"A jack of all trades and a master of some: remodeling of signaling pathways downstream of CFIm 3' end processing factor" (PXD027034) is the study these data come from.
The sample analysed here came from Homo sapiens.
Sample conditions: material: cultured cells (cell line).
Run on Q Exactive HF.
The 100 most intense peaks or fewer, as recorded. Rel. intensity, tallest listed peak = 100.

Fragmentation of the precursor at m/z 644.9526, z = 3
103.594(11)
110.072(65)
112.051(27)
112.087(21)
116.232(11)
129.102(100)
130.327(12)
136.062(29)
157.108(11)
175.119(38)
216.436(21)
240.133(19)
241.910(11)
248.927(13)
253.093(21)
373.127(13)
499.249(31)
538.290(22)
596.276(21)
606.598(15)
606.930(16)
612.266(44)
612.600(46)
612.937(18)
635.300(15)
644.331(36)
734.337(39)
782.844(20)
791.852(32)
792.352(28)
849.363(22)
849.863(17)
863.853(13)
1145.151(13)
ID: no reliable match
Precursor neutral mass: 1931.836 Da